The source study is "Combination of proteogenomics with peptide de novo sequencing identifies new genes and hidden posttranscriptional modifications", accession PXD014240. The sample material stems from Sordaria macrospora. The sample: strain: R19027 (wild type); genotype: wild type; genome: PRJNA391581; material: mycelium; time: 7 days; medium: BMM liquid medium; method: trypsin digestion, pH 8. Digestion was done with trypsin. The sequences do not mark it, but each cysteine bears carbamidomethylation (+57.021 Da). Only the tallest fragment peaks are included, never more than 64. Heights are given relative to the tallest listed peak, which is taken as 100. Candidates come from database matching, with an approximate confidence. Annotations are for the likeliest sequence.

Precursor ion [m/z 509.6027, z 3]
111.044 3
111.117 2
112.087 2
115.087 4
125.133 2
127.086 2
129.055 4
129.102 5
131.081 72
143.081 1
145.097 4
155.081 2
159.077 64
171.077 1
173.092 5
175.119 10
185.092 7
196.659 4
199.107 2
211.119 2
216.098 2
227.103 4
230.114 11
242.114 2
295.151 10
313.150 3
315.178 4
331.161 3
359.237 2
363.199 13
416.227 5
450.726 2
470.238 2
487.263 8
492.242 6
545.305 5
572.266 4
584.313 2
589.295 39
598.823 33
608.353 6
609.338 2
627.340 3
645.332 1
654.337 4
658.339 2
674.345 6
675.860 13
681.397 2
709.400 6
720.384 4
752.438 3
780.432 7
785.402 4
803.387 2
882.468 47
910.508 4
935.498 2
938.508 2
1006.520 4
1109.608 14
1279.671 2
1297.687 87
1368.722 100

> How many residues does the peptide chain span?
15 residues.

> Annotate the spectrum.
mz,ion
112.087,immonium R-NH3
115.087,int AA-CO
131.081,a2
143.081,int AA
145.097,int AT-CO
155.081,int AT-H2O
159.077,b2
173.092,int AT
175.119,y1
199.107,int PE-CO
227.103,int PE
230.114,b3
295.151,y5++
313.150,b4-H2O
315.178,int SAR
331.161,b4
363.199,y3
416.227,int TSAR
492.242,y4
572.266,y5-NH3
589.295,y5
598.823,y11++
645.332,b7
675.860,y13-H2O++
720.384,y14++
882.468,y8
910.508,a10
938.508,b10
1109.608,y10
1279.671,y12-H2O
1297.687,y12
1368.722,y13

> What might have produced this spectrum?
  SAATSARPPVPESTR, 99%

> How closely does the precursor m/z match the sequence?
With a calculated m/z of 509.6022, the error comes to +0.9 ppm.